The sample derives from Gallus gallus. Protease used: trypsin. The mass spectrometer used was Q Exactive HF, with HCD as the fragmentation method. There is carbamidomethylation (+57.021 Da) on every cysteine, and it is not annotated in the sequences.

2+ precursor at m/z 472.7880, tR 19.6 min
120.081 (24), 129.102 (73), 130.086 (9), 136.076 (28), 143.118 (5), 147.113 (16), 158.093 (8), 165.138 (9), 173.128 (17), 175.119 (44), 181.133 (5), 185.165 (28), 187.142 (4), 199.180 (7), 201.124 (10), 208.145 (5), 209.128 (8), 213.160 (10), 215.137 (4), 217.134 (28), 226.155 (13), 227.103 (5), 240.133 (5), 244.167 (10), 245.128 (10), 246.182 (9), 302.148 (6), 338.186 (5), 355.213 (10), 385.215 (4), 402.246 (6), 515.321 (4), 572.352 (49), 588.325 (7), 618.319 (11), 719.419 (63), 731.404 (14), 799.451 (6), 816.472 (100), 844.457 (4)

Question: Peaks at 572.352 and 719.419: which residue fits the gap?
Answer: The interval measures 147.067 and matches phenylalanine (F), residue mass 147.068.

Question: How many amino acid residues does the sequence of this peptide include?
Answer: Peptide length = 8 residues.

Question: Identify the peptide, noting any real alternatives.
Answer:
1. KPFGIQVR (prob. 0.99)

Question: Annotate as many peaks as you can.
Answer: {"120.081": "imm(F)", "158.093": "y1-NH3", "175.119": "y1", "208.145": "b2-H2O", "209.128": "b2-NH3", "217.134": "int PF-CO", "226.155": "b2", "245.128": "int PF", "302.148": "int PFG", "355.213": "b3-H2O", "385.215": "y3-NH3", "402.246": "y3", "572.352": "y5", "719.419": "y6", "799.451": "y7-NH3", "816.472": "y7"}

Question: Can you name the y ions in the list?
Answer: y1, y3, y5, y6 and y7.

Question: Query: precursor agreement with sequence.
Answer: The m/z should be 472.7874 in theory, so the error is +1.2 ppm.